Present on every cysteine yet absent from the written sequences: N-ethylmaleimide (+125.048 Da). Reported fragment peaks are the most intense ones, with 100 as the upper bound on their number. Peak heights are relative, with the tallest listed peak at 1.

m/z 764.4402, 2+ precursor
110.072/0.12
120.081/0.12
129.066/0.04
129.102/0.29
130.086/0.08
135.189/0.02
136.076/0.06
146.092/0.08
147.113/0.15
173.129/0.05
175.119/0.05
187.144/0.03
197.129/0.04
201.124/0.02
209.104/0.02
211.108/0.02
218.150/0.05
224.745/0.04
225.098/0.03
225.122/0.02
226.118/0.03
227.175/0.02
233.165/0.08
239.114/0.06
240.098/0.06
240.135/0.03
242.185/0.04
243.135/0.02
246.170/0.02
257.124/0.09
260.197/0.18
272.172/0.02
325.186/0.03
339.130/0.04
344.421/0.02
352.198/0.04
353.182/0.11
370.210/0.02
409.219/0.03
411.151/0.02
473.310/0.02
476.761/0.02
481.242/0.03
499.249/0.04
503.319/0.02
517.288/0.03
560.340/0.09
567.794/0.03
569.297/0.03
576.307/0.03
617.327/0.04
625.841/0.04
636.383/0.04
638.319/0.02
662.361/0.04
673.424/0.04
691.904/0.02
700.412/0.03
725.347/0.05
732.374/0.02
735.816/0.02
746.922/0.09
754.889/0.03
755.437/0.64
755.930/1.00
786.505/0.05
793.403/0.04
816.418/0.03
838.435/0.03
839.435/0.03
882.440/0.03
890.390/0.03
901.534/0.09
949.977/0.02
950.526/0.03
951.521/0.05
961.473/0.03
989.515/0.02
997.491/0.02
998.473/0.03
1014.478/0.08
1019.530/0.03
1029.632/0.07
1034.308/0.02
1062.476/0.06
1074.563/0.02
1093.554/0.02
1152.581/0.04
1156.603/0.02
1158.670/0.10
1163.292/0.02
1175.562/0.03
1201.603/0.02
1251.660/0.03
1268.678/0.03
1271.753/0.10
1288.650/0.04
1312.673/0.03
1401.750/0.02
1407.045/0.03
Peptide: QQLEKDLISNVLK, confident, 99%
Modifications: none | Calculated mass: 1526.8668 Da | Precursor mass error: -0.6 ppm | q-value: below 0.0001
Fragment ions: 129.102 [y(1)-H2O], 130.086 [y(1)-NH3], 147.113 [y(1)], 173.129 [internal-IS-CO], 201.124 [internal-IS], 225.122 [internal-LE-H2O], 227.175 [internal-LI], 239.114 [b(2)-H2O], 240.098 [b(2)-NH3], 243.135 [internal-LE], 257.124 [b(2)], 260.197 [y(2)], 352.198 [b(3)-H2O], 353.182 [b(3)-NH3], 370.210 [b(3)], 473.310 [y(4)], 481.242 [b(4)-H2O], 499.249 [b(4)], 560.340 [y(5)], 576.307 [b(10)-H2O++], 625.841 [b(11)-H2O++], 636.383 [y(11)++], 673.424 [y(6)], 691.904 [y(12)-NH3++], 700.412 [y(12)++], 725.347 [b(6)-NH3], 755.437 [precursor-H2O++], 755.930 [precursor-NH3++], 786.505 [y(7)], 838.435 [b(7)-NH3], 839.435 [b(7)-NH3 isotope], 901.534 [y(8)], 950.526 [b(8)-H2O], 951.521 [b(8)-NH3], 1029.632 [y(9)], 1152.581 [b(10)-NH3], 1158.670 [y(10)], 1251.660 [b(11)-NH3], 1268.678 [b(11)], 1271.753 [y(11)]
Likely also present: KLLLTAIDCTDAK, charge 2, m/z 765.42; its peaks: 218.150 [y(2)], 242.185 [b(2)], 890.390 [y(7)], 1062.476 [y(9)], 1175.562 [y(10)], 1288.650 [y(11)]

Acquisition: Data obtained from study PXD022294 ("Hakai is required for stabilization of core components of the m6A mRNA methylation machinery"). Source organism: Drosophila melanogaster. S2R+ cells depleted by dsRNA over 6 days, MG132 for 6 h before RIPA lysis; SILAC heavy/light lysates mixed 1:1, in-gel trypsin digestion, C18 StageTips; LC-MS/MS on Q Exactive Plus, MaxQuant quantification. Conditions of this sample: strain: S2R+; material: cells; genotype: control knockdown (lacZ dsRNA). Digest: trypsin. Acquisition details: instrument Q Exactive Plus, fragmentation HCD.